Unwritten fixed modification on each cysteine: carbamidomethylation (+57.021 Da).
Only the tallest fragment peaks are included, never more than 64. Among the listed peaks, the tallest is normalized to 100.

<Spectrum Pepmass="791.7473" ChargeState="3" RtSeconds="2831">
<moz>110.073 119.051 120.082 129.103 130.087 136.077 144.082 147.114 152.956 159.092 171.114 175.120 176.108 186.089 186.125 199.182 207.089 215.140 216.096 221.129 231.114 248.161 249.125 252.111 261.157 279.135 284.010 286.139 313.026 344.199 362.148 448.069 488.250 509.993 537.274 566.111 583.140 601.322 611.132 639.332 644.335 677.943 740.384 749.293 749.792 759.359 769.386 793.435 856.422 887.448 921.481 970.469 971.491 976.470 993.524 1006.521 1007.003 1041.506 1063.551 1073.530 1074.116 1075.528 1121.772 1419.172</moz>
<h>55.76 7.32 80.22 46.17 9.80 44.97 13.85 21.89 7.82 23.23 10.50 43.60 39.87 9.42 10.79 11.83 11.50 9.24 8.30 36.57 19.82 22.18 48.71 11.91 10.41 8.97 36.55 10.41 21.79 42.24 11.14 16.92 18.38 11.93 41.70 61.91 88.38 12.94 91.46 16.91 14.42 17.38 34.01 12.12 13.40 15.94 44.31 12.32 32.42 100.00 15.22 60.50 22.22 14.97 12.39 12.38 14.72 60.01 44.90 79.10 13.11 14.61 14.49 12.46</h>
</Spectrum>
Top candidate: FTILDSQGKTAAVANSMNYLTK
Posterior probability: 0.90
Next best: none in contention
Modified residues: none | Bond coverage: 9 of 21 | From protein: UDP-glucose:glycoprotein glucosyltransferase 1 (UGGT1, Q9NYU2)
Interpreted peaks: {"immonium F": 120.082, "y1-H2O": 129.103, "y1-NH3": 130.087, "immonium Y": 136.077, "y1": 147.114, "a2": 221.129, "b2-H2O": 231.114, "y2": 248.161, "b2": 249.125, "b3-H2O": 344.199, "y6": 769.386, "y7": 856.422, "y8": 970.469, "y19(2+)": 1006.521, "b19(2+)": 1007.003, "y9": 1041.506, "b20(2+)": 1063.551}

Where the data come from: Source organism: Homo sapiens. Proteins were digested with trypsin. Fragmentation = HCD.